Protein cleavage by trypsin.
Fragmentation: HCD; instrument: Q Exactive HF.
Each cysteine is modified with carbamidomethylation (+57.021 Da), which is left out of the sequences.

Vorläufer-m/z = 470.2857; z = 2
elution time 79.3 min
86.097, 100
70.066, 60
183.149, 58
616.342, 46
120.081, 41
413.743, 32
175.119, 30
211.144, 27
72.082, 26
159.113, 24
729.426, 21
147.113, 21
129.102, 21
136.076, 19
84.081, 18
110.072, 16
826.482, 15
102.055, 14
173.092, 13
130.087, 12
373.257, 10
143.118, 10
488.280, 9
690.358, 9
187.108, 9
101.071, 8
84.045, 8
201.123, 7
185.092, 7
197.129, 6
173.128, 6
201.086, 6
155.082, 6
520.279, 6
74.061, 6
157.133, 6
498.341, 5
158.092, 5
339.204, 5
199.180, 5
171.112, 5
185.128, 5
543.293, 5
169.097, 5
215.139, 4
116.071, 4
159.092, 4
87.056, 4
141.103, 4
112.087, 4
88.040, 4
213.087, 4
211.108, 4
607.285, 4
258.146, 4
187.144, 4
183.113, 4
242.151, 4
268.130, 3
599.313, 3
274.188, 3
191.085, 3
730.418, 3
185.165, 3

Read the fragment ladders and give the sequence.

The precursor's neutral mass is 938.557 Da, given m/z 470.2857 and charge 2+.

Starting from water plus a proton (19.018), the y series reads from the C-terminus:
y1 175.119: +156.101 = R
y2 274.188: +99.069 = V
y3 373.257: +99.069 = V
y4 488.280: +115.023 = D
y5 616.342: +128.062 = Q
y6 729.426: +113.084 = L/I
y7 826.482: +97.056 = P
From the final y ion to the whole peptide (MH+): 113.08 = L/I

The matched peptide is IPIQDVVR, calculated mass 938.555 Da. These steps cannot tell L from I.

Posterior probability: 0.99
Peak identities: 175.119 = y1 | 274.188 = y2 | 373.257 = y3 | 488.280 = y4 | 616.342 = y5 | 729.426 = y6 | 826.482 = y7 | 413.743 = y7^2 | 211.144 = b2 | 158.092 = y1-NH3 | 599.313 = y5-NH3 | 183.149 = a2 | 242.151 = internal IQ | 339.204 = internal PIQ | 70.066 = immonium P | 72.082 = immonium V | 84.045 = immonium Q-NH3 | 86.097 = immonium L/I | 88.040 = immonium D | 101.071 = immonium Q | 112.087 = immonium R-NH3